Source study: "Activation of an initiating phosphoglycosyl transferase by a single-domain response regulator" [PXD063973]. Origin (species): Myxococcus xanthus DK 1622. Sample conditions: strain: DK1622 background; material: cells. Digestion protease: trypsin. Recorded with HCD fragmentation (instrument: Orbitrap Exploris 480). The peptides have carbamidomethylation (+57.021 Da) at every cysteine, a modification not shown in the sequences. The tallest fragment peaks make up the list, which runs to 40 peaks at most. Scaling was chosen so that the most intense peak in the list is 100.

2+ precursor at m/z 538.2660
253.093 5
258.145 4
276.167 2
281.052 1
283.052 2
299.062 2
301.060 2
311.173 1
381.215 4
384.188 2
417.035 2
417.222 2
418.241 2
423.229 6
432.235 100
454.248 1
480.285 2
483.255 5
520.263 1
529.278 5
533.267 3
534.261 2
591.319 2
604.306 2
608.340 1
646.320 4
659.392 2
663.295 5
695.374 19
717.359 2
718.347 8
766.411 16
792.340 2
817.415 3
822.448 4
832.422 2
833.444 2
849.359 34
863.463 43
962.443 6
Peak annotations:
mz,ion
849.36,y(7)
962.44,y(8)
663.30,y(5)
276.17,y(2)
792.34,y(6)
Possible peptides:
- LLGEEEERT, probability 0.99
Mods: none
Bond coverage: 5 of 8
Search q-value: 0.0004
Protein match: non-specific serine/threonine protein kinase (MXAN_2596, Q1D958)
Cleavage: one end was not made by the enzyme